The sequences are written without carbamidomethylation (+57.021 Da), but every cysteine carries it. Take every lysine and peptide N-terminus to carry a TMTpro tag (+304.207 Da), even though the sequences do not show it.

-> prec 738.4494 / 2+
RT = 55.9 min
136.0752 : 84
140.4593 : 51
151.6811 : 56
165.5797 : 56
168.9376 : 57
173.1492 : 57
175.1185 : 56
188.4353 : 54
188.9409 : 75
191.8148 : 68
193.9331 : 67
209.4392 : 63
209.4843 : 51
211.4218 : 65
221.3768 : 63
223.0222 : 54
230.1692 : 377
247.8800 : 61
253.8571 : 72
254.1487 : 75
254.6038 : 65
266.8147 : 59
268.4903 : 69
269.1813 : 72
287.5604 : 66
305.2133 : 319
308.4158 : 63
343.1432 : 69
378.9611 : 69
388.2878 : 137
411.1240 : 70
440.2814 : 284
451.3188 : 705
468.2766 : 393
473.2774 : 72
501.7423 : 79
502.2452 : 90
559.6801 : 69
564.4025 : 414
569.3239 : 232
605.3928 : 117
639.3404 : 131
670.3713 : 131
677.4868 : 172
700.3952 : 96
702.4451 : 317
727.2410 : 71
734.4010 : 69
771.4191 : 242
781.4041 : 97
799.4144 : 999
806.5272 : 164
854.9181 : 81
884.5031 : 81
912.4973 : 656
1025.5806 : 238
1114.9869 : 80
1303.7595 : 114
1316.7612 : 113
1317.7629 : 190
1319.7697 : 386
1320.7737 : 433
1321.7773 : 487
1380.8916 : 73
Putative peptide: YTTEIIK
P(correct): 99%
Mods: only the fixed ones; Chemical formula: C56[13C]14H116N10[15N]4O19; Calculated monoisotopic mass: 1474.8892 Da; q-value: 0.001; Protein: Complement C1r subcomponent (C1R, P00736); Location: 302-308; Precursor neutral mass: 1474.884 Da; Residues whose order the peaks leave open: none
Explained peaks:
136.0752 : 84 immonium Y
140.4593 : 51 unknown
151.6811 : 56 unknown
165.5797 : 56 unknown
168.9376 : 57 unknown
173.1492 : 57 unknown
175.1185 : 56 unknown
188.4353 : 54 unknown
188.9409 : 75 unknown
191.8148 : 68 unknown
193.9331 : 67 unknown
209.4392 : 63 unknown
209.4843 : 51 unknown
211.4218 : 65 unknown
221.3768 : 63 unknown
223.0222 : 54 unknown
230.1692 : 377 unknown
247.8800 : 61 unknown
253.8571 : 72 unknown
254.1487 : 75 unknown
254.6038 : 65 unknown
266.8147 : 59 unknown
268.4903 : 69 unknown
269.1813 : 72 unknown
287.5604 : 66 unknown
305.2133 : 319 whole tag
308.4158 : 63 unknown
343.1432 : 69 unknown
378.9611 : 69 unknown
388.2878 : 137 unknown
411.1240 : 70 unknown
440.2814 : 284 a1
451.3188 : 705 y1
468.2766 : 393 b1
473.2774 : 72 unknown
501.7423 : 79 unknown
502.2452 : 90 unknown
559.6801 : 69 unknown
564.4025 : 414 y2
569.3239 : 232 b2
605.3928 : 117 unknown
639.3404 : 131 unknown
670.3713 : 131 b3
677.4868 : 172 y3
700.3952 : 96 unknown
702.4451 : 317 unknown
727.2410 : 71 unknown
734.4010 : 69 unknown
771.4191 : 242 a4
781.4041 : 97 b4-H2O
799.4144 : 999 b4
806.5272 : 164 y4
854.9181 : 81 unknown
884.5031 : 81 a5
912.4973 : 656 b5
1025.5806 : 238 b6
1114.9869 : 80 unknown
1303.7595 : 114 unknown
1316.7612 : 113 unknown
1317.7629 : 190 unknown
1319.7697 : 386 unknown
1320.7737 : 433 unknown
1321.7773 : 487 unknown
1380.8916 : 73 unknown

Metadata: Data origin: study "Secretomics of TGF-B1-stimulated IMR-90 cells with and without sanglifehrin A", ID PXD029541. The analysed material came from Homo sapiens. The study asks whether the natural product sanglifehrin A, which targets the collagen chaperone cyclophilin B, reduces collagen secretion by activated myofibroblasts. The secreted proteins of TGF-beta1-stimulated IMR-90 lung fibroblasts, with and without sanglifehrin A, were profiled by TMT-labelled quantitative proteomics. Each run holds a fraction of one multiplexed pool. The sample was digested using trypsin.